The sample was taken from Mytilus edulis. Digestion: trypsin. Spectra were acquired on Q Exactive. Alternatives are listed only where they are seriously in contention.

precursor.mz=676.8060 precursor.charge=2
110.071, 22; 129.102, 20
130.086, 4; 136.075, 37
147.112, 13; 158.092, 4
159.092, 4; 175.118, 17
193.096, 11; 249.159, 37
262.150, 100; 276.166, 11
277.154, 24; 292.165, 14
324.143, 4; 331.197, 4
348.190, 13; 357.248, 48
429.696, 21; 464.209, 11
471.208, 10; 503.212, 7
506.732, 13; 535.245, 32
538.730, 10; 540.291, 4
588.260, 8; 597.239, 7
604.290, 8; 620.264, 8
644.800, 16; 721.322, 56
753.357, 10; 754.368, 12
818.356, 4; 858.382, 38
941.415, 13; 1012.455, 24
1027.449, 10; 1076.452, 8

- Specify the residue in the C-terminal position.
  That is arginine (R).

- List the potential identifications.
  IYAM[Oxidation]HWASDSR - 99%

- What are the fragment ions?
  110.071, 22 imm(H); 129.102, 20 ?
130.086, 4 ?; 136.075, 37 imm(Y)
147.112, 13 ?; 158.092, 4 y1-NH3
159.092, 4 imm(W); 175.118, 17 y1
193.096, 11 ?; 249.159, 37 a2
262.150, 100 y2; 276.166, 11 ?
277.154, 24 b2; 292.165, 14 ?
324.143, 4 int(HW); 331.197, 4 ?
348.190, 13 b3; 357.248, 48 ?
429.696, 21 y7^2+; 464.209, 11 y4
471.208, 10 ?; 503.212, 7 y8^2+
506.732, 13 y9-CH4SO^2+; 535.245, 32 y5
538.730, 10 y9^2+; 540.291, 4 ?
588.260, 8 y10-CH4SO^2+; 597.239, 7 ?
604.290, 8 ?; 620.264, 8 y10^2+
644.800, 16 prec-CH4SO^2+; 721.322, 56 y6
753.357, 10 ?; 754.368, 12 b6-CH4SO
818.356, 4 b6; 858.382, 38 y7
941.415, 13 y8-CH4SO; 1012.455, 24 y9-CH4SO
1027.449, 10 ?; 1076.452, 8 y9

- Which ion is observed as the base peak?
  The signal at m/z 262.150 is annotated y2: the last 2 residues (SR), charge 1+.